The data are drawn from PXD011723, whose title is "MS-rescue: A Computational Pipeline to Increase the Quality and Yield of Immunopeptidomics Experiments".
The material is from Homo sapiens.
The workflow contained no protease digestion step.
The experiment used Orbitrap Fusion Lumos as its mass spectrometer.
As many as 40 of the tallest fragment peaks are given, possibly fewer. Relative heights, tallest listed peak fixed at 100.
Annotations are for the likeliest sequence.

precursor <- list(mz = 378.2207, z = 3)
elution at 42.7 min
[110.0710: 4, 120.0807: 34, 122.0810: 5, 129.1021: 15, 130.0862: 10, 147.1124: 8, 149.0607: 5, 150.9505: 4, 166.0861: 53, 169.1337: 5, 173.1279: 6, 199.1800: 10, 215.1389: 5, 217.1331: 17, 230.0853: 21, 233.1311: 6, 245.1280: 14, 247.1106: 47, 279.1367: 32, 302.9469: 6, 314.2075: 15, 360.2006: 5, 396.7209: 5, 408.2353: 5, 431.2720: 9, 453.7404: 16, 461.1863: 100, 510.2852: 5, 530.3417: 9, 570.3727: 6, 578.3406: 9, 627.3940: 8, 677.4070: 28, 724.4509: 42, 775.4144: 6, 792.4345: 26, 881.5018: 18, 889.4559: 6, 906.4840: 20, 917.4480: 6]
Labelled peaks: 120.0807 (imm. F), 129.1021 (y1-H2O), 130.0862 (y1-NH3), 147.1124 (y1), 199.1800 (a2), 396.7209 (y6 2+), 431.2720 (y3), 453.7404 (y7 2+), 510.2852 (y8 2+), 530.3417 (y4), 677.4070 (y5), 775.4144 (y6-NH3), 792.4345 (y6), 889.4559 (y7-NH3), 906.4840 (y7)
Best hit: ILNDFVRQK
Estimated confidence: 0.99
Alternatives: none
PTMs: none
Share of listed intensity explained: 32%
Cleavages seen: 7 of 8
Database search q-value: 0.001
Protein: Lysine--tRNA ligase (KARS1, Q15046)
Organism: Homo sapiens
Neutral mass: 1131.640 Da
Order not fixed by the main ion series: R7-Q8